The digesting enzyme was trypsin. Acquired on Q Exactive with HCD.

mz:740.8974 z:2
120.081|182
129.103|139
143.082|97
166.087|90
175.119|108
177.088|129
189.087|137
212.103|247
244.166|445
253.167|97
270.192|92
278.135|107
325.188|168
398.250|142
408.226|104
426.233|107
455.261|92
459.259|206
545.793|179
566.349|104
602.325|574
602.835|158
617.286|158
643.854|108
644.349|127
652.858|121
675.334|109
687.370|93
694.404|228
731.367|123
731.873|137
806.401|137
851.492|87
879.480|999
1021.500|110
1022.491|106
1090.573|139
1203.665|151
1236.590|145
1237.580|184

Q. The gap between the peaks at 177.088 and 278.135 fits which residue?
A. For a gap of 101.047, the match is threonine (T), with residue mass 101.048.

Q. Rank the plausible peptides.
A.
  LRQPAQGQPNLTSA [99%]

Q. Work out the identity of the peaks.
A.
| m/z | ion |
|---|---|
| 177.088 | y2 |
| 189.087 | int. TS |
| 212.103 | int. PN |
| 253.167 | b2-NH3 |
| 270.192 | b2 |
| 278.135 | y3 |
| 325.188 | int. PNL |
| 398.250 | b3 |
| 426.233 | int. PNLT |
| 545.793 | b10++ |
| 566.349 | b5 |
| 602.325 | y6 |
| 643.854 | b12-H2O++ |
| 644.349 | b12-NH3++ |
| 652.858 | b12++ |
| 687.370 | b13-H2O++ |
| 694.404 | b6 |
| 851.492 | a8 |
| 879.480 | b8 |
| 1090.573 | b10 |
| 1203.665 | b11 |

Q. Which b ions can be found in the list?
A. b2, b3, b5, b6, b8, b10, b11 and b12.

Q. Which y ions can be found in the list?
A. y2, y3 and y6.